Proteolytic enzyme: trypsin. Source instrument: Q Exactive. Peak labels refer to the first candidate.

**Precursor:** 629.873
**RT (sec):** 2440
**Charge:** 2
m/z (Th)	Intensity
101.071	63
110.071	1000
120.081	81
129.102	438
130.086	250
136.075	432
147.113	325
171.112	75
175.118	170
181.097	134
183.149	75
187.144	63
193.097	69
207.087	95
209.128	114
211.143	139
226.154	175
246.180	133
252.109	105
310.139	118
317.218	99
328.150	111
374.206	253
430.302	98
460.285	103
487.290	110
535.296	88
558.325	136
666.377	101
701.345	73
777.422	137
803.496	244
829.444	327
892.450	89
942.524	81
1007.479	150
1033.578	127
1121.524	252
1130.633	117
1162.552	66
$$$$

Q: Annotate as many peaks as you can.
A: 129.102 [y1-H2O]; 130.086 [y1-NH3]; 136.075 [Y immonium]; 147.113 [y1]; 209.128 [b2-NH3]; 226.154 [b2]; 246.180 [y2]; 310.139 [int(PTE-H2O)]; 317.218 [y3]; 328.150 [int(PTE)]; 374.206 [int(PLY)]; 430.302 [y4]; 487.290 [int(PLYI)]; 535.296 [b5-H2O]; 558.325 [int(PLYIA)]; 666.377 [b6]; 701.345 [int(PTEPLY)]; 803.496 [y7]; 829.444 [b7]; 942.524 [b8]; 1033.578 [y9]; 1130.633 [y10]

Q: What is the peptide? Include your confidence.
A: {"KPTEPLYIAVK": "99%"}

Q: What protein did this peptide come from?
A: Large ribosomal subunit protein uL13 (rplM, A0AA87NS73, Treponema medium), residues 96 to 106.

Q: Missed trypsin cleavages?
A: None present.